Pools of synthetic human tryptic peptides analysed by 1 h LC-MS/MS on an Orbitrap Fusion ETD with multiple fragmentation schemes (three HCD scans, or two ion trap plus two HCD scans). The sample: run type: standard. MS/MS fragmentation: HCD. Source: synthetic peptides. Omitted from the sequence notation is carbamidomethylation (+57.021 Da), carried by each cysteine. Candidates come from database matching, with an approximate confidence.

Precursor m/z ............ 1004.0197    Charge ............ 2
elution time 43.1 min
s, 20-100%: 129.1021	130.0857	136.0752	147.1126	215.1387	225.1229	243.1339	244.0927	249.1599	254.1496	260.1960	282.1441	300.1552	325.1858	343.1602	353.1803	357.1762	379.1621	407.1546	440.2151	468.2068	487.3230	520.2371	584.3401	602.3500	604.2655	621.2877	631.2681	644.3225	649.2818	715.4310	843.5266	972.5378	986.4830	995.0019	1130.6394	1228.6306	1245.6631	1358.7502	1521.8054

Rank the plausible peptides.
ELGADYIDGTEKIDNIIK
Est. probability: 0.99

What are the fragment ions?
y1 = 147.1126, y2 = 260.1960, y4 = 487.3230, y5 = 602.3500, y6 = 715.4310, y7 = 843.5266, y10 = 1130.6394, y11 = 1245.6631, y12 = 1358.7502, y13 = 1521.8054, b2 = 243.1339, b3 = 300.1552, b6 = 649.2818, y1-H2O = 129.1021, y1-NH3 = 130.0857, y5-H2O = 584.3401, y11-NH3 = 1228.6306, b2-H2O = 225.1229, b3-H2O = 282.1441, b4-H2O = 353.1803, b5-H2O = 468.2068, b6-H2O = 631.2681, a2 = 215.1387, a6 = 621.2877, precursor-H2O²⁺ = 995.0019, int(GAD) = 244.0927, int(IDN) = 343.1602, int(LGAD) = 357.1762, int(GADY) = 407.1546, immonium Y = 136.0752

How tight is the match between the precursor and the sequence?
The m/z should be 1004.0177 in theory, so the error is +2.0 ppm.

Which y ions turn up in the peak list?
y1, y2, y4, y5, y6, y7, y10, y11, y12 and y13.

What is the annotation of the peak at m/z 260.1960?
Ion: y2. m/z: 260.1960. Corresponds to the last 2 residues (IK), charge 1+.

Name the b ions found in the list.
b2, b3 and b6.